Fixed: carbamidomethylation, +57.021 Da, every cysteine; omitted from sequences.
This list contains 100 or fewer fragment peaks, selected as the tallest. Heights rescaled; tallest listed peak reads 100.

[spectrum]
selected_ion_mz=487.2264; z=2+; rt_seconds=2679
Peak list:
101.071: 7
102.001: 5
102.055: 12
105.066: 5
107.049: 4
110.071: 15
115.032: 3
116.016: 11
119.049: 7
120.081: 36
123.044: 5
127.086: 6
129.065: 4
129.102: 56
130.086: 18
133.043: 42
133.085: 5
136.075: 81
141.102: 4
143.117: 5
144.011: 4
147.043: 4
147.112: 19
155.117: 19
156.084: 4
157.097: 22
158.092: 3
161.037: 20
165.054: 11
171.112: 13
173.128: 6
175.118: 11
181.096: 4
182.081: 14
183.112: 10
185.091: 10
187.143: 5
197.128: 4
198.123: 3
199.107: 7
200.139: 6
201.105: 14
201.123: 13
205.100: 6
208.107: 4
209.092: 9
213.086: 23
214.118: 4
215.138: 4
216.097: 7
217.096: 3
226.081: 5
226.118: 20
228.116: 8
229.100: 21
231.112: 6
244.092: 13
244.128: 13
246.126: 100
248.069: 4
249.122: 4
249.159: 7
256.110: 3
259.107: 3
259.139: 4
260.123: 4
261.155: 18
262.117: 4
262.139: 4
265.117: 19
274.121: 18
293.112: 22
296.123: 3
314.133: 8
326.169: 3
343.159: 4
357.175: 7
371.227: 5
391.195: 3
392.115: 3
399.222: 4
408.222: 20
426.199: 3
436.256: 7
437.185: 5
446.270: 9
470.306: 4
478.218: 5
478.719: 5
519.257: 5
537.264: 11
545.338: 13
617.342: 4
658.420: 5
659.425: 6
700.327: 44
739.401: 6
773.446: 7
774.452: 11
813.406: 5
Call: CLYEFNK (confidence 99%)
Modifications: only the fixed ones | Intensity explained: 46% | Backbone bonds with an ion: 6 of 6 | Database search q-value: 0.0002
Peak labels: y1 = 147.112 | y2 = 261.155 | y3 = 408.222 | y4 = 537.264 | y5 = 700.327 | y6 = 813.406 | b2 = 274.121 | b3 = 437.185 | y1-H2O = 129.102 | y1-NH3 = 130.086 | y2-NH3 = 244.128 | y3-NH3 = 391.195 | y4-H2O = 519.257 | b2-H2O = 256.110 | a1 = 133.043 | a2 = 246.126 | precursor-H2O 2+ = 478.218 | E immonium = 102.055 | F immonium = 120.081 | Y immonium = 136.075 | precursor-H2O 2+ M+1 = 478.719
Probable second peptide in the scan: TPDIVAVTR/2 at m/z 486.28, with y1 = 175.118 | b2 = 199.107 | b3 = 314.133 | y4 = 446.270 | y5 = 545.338 | y6 = 658.420 | y7 = 773.446

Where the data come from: This sample is of Brugia malayi origin. The protease here was trypsin. Acquired on Q Exactive with HCD.